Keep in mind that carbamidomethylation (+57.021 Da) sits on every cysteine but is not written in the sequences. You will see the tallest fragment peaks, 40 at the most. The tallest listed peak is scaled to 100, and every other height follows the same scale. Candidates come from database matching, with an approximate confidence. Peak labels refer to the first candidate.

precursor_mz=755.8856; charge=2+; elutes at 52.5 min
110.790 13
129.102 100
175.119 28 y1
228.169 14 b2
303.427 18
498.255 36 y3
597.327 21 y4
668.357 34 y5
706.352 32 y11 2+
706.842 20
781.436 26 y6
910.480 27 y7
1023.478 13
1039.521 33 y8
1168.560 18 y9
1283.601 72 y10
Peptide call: VKDEEELAVWHR, 99%
PTMs: none; Bonds covered: 10 of 11; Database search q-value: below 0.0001; Source protein: Hydroquinone-specific extradiol dioxygenase (BATR1942_04115, A0ABN3Z886); Order not fixed by the main ion series: W10-H11

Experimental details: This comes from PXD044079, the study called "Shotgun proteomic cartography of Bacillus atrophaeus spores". The sample originates from Bacillus atrophaeus ATCC 9372. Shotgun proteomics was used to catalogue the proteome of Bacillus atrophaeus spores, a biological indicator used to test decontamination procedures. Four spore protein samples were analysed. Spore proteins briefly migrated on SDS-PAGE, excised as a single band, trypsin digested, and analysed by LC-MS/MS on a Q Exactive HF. Conditions of this sample: strain: ATCC 9372; material: spores; extract: SDS-PAGE single band, trypsin digest. Protease: trypsin. Mass spectrometer used: Q Exactive HF.